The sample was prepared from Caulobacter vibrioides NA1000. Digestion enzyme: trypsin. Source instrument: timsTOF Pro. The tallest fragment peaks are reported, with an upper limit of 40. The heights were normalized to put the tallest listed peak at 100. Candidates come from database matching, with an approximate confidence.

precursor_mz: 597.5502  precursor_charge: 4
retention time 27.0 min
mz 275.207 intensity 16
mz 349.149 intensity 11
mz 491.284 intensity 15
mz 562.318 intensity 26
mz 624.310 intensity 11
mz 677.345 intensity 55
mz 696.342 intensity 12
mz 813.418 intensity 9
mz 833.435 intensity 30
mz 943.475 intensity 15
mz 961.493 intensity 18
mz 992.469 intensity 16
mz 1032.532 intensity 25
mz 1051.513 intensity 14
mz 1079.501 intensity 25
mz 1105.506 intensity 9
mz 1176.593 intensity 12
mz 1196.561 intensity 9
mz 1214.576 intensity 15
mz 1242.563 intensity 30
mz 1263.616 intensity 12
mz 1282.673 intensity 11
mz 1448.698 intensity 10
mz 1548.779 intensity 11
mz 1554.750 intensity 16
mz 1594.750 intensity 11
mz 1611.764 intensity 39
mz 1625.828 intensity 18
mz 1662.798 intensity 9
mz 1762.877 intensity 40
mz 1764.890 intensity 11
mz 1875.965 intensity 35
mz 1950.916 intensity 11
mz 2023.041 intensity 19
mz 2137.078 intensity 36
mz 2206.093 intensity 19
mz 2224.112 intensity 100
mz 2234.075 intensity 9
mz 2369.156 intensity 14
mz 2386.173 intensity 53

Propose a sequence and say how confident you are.
YSNFLHGQSAHIAQGVDATDKK, 0.99

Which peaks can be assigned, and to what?
y2 = 275.207; y4 = 491.284; y5 = 562.318; y6 = 677.345; y8 = 833.435; y9 = 961.493; y10 = 1032.532; y12 = 1282.673; y16 = 1625.828; y16++ = 813.418; y17 = 1762.877; y18 = 1875.965; y19 = 2023.041; y20 = 2137.078; y21 = 2224.112; b10 = 1105.506; b11 = 1242.563; b14 = 1554.750; b15 = 1611.764; y9-H2O = 943.475; y21-H2O = 2206.093; b15-NH3 = 1594.750; a11 = 1214.576; internal SNF = 349.149